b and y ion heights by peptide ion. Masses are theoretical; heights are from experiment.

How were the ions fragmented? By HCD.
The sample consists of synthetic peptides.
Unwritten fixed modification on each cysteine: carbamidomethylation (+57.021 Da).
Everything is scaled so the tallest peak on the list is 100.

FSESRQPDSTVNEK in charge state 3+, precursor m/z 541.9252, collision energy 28
147.11 = 2 y1
235.11 = 17 b2
276.16 = 2 y2
295.66 = 1 y5++
304.15 = 1 b5++
339.18 = 1 y6++
364.15 = 1 b3
368.17 = 4 b6++
390.20 = 4 y3
416.70 = 1 b7++
445.22 = 7 y8++
451.18 = 1 b4
474.21 = 3 b8++
489.27 = 3 y4
517.73 = 1 b9++
568.25 = 1 b10++
587.30 = 3 y10++
590.31 = 2 y5
607.28 = 1 b5
630.81 = 30 y11++
674.81 = 1 b12++
677.35 = 10 y6
695.33 = 81 y12++
735.34 = 7 b6
738.85 = 100 y13++
792.37 = 3 y7
889.43 = 4 y8
947.42 = 1 b8
1017.48 = 1 y9
1034.45 = 1 b9
1135.50 = 1 b10
1348.61 = 1 b12

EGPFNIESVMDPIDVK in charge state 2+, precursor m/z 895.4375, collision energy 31
147.11 = 22 y1
187.07 = 2 b2
246.18 = 20 y2
284.12 = 4 b3
361.21 = 24 y3
545.24 = 4 b5
571.34 = 100 y5
658.32 = 4 b6
686.37 = 11 y6
817.41 = 15 y7

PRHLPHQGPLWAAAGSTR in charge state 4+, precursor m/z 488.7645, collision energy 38
175.12 = 84 y1
201.12 = 19 b5+++
254.16 = 19 b2
276.17 = 6 y2
308.50 = 6 b8+++
363.20 = 14 y3
369.71 = 7 b6++
391.22 = 13 b3
420.22 = 100 y4
433.74 = 34 b7++
462.25 = 89 b8++
491.26 = 90 y5
504.30 = 69 b4
510.78 = 27 b9++
562.29 = 91 y6
567.32 = 65 b10++
633.33 = 42 y7
660.36 = 17 b11++
695.88 = 22 b12++
738.42 = 26 b6
866.47 = 13 b7
923.50 = 12 b8

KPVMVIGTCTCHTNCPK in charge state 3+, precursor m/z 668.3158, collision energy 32
147.11 = 100 y1
226.15 = 55 b2
244.17 = 83 y2
325.22 = 25 b3
378.68 = 22 y6++
404.20 = 31 y3
456.26 = 94 b4
555.33 = 24 b5
589.23 = 38 y9++
619.29 = 60 y5
639.75 = 25 y10++
724.81 = 74 y12++
756.35 = 47 y6
774.34 = 27 y13++
839.86 = 43 y14++
889.40 = 19 y15++
916.38 = 31 y7
937.92 = 18 y16++
1017.42 = 33 y8
1177.45 = 23 y9
1278.50 = 12 y10
1335.52 = 70 y11

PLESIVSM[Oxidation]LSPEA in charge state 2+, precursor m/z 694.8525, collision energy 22
219.10 = 2 y2
316.15 = 100 y3
340.19 = 2 b3
403.18 = 16 y4
427.22 = 3 b4
516.27 = 2 y5
540.30 = 7 b5
639.37 = 17 b6
726.40 = 4 b7
750.33 = 9 y7
849.40 = 4 y8
873.44 = 5 b8
986.52 = 13 b9
1073.55 = 47 b10